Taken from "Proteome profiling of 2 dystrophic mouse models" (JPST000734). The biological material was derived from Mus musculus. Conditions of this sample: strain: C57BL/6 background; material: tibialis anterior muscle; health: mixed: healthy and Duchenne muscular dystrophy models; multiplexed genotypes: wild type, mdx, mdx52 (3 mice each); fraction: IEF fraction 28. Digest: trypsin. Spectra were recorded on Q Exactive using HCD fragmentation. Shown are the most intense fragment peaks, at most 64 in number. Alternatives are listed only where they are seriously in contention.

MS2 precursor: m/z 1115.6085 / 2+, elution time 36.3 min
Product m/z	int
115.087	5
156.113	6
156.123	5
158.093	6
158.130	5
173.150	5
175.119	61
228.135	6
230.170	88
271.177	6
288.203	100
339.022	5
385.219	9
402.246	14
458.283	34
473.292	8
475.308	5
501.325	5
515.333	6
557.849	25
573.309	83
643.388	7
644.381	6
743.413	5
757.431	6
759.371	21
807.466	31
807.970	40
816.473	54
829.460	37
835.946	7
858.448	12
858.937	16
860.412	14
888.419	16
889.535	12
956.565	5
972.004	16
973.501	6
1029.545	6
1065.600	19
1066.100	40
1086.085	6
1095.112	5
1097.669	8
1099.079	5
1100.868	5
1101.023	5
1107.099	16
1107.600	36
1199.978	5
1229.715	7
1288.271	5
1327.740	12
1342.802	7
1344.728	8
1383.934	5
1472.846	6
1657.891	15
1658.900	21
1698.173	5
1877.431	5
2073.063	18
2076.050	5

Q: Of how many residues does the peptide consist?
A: 14 residues.

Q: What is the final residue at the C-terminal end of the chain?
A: R (arginine).

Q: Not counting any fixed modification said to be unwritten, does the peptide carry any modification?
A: Yes, modified as follows: a TMT 6/10/11-plex tag on the N-terminus, succinylation on K1 and a TMT 6/10/11-plex tag on K8.

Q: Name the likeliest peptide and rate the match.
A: (+229.16)-K(+100.02)DGEEIDK(+229.16)NQINIR
Confidence: probable

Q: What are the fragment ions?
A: y_1 +R = 175.119; y_2 +I = 288.203; y_3 +N = 402.246; y_4 +I = 515.333; y_5 +Q = 643.388; y_6 +N = 757.431; y_7^2 +K(+229.16) = 557.849; y_8 +D = 1229.715; y_9 +I = 1342.802; y_12^2 +GEE = 829.460; b_1 +(+229.16)-K(+100.02) = 458.283; b_2 +D = 573.309; b_4 +GE = 759.371; b_5 +E = 888.419; b_10^2 = 858.448; b_12^2 +IN = 972.004; y_1-NH3 = 158.093; y_2-NH3 = 271.177; y_3-NH3 = 385.219; y_7-NH3 = 1097.669; precursor-NH3^2 = 1107.099; int(IN) = 228.135; int(DK(+229.16)) = 473.292; intact tag = 230.170; precursor-NH3^2 M+1 = 1107.600

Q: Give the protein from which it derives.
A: Myosin-binding protein C, slow-type (Mybpc1, A0A571BEN1), residues 844 to 857.

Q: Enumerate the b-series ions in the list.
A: b1, b2, b4, b5, b10 and b12.